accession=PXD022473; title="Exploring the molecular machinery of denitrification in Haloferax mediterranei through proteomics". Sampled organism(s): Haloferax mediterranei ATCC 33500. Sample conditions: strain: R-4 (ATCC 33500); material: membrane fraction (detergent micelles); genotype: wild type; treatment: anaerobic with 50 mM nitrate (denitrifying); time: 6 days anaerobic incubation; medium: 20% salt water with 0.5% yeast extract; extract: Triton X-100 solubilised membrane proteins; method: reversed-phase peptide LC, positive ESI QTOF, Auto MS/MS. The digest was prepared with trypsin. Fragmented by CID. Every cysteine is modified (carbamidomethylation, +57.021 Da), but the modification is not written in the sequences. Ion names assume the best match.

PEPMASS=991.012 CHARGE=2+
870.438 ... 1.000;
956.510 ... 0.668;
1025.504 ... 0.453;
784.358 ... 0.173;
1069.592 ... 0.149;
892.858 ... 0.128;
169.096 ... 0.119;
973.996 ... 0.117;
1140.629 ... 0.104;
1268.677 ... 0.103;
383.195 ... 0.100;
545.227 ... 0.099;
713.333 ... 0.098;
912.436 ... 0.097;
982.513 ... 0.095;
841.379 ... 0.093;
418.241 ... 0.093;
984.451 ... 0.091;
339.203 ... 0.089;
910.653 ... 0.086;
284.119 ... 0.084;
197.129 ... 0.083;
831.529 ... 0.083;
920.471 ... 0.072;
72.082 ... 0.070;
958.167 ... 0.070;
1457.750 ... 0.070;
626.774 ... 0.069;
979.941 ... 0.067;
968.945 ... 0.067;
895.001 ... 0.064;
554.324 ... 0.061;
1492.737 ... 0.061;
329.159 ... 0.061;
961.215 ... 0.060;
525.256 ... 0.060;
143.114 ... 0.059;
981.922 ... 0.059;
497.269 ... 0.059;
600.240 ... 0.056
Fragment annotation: 418.24 y4, 956.51 y9, 1069.59 y10 +I, 1140.63 y11 +A, 1268.68 y12 +Q, 870.44 y17^2+, 339.20 b4, 525.26 b6 +AD, 713.33 b8 +GM, 841.38 b9 +Q, 912.44 b10 +A, 1025.50 b11 +I, 1492.74 b15, 497.27 a6, 982.51 p-17^2+, 169.10 internal PA, 197.13 internal VP, 600.24 internal PADGMQ, 72.08 imm. V
Rank 1: AAVPADGMQAIPEQLAATAR
Chance of being right: 90%
PTMs: none
Molecular formula: C84H141N25O28S
Calculated mass: 1980.0099 Da
Share of listed intensity explained: 67%
Bond coverage: 9 of 19
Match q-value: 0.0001
Species: Haloferax mediterranei
Neutral mass: 1980.009 Da
Residues whose order the peaks leave open: A1-V3, A5-D6, G7-M8, P12-L15, A17-R20